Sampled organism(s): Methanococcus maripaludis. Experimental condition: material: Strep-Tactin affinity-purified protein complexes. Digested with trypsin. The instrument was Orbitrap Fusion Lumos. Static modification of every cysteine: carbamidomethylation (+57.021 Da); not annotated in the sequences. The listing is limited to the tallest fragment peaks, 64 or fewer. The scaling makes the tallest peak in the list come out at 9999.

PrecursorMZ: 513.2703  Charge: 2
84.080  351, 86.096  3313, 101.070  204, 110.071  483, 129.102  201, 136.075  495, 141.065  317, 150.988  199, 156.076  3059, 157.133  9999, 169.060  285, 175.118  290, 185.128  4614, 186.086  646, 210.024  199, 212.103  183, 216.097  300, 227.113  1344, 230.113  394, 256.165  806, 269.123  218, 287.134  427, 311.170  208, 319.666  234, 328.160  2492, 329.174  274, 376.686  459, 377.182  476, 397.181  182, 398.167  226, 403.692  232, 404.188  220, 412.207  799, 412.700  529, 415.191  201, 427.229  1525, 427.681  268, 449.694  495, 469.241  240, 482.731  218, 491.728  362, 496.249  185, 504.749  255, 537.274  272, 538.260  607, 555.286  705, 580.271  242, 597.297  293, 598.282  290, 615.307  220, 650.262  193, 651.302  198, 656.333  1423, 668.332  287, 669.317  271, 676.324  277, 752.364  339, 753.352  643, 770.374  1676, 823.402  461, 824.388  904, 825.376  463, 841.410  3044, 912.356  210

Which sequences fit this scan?
ALANTQVTAH 99%

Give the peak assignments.
L/I immonium	86.10
Q immonium	101.07
H immonium	110.07
y1	156.08
a2	157.13
b2	185.13
int AN	186.09
int TQ-H2O	212.10
int NT	216.10
y2	227.11
int TQ	230.11
b3	256.17
int ANT-H2O	269.12
int ANT	287.13
y6-H2O++	319.67
y3	328.16
y7-H2O++	376.69
y7-NH3++	377.18
y8-H2O++	412.21
y8-NH3++	412.70
int ANTQ	415.19
y4	427.23
y9-NH3++	469.24
y5-H2O	537.27
y5-NH3	538.26
y5	555.29
y6	656.33
y7-H2O	752.36
y7-NH3	753.35
y7	770.37
y8-H2O	823.40
y8-NH3	824.39
y8	841.41